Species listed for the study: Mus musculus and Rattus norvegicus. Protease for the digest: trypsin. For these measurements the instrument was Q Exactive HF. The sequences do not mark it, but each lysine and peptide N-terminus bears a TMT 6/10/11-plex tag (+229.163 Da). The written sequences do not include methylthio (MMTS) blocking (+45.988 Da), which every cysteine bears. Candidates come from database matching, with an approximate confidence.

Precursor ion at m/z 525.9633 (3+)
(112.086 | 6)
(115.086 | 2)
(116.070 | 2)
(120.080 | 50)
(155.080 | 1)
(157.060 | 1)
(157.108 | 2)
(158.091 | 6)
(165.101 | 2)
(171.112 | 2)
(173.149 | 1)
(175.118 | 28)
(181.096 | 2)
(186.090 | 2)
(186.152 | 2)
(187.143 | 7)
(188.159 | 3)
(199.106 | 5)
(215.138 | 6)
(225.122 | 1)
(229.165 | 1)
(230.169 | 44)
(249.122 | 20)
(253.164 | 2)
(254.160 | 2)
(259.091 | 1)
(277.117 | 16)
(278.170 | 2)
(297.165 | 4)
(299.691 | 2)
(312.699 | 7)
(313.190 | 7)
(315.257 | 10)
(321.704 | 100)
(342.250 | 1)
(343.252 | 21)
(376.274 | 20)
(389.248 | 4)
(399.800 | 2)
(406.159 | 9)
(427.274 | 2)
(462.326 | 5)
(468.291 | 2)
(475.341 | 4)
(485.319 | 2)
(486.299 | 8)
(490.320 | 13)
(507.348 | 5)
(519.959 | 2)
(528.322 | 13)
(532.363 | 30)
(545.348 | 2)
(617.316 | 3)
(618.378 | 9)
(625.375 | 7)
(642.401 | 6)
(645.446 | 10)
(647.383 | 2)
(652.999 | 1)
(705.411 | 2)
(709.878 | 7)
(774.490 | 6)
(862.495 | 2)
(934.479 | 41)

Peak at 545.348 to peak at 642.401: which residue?
That is a gap of 97.053, so it matches proline (P) (residue mass 97.053).

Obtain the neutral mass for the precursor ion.
Applying (m/z − 1.00728) × 3 yields 1574.868 Da.

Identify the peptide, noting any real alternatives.
LFQSNDPTLRR
Conf.: 0.99

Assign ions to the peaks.
321.704 = y5++, 120.080 = imm. F, 230.169 = cleaved tag, 934.479 = b6+, 175.118 = y1+, 343.252 = b1+, 490.320 = b2+, 528.322 = y4-NH3+, 315.257 = a1+, 618.378 = b3+, 625.375 = y5-NH3+, 187.143 = internal-TL-CO, 312.699 = y5-H2O++, 313.190 = y5-NH3++, 112.086 = imm. R-NH3, 642.401 = y5+, 215.138 = internal-TL, 158.091 = y1-NH3+, 199.106 = internal-PT, 462.326 = a2+, 617.316 = y10++, 171.112 = internal-PT-CO, 545.348 = y4+, 468.291 = internal-PTLR, 181.096 = internal-PT-H2O, 705.411 = b4+, 519.959 = precursor-H2O+++, 427.274 = y3-NH3+, 157.108 = y1-H2O+

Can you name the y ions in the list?
y1, y4, y5 and y10.

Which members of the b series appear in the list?
b1, b2, b3, b4 and b6.

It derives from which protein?
Coatomer subunit gamma-1 (Copg1, Q9QZE5, Mus musculus), residues 76 to 86 (shared; other genes: 1).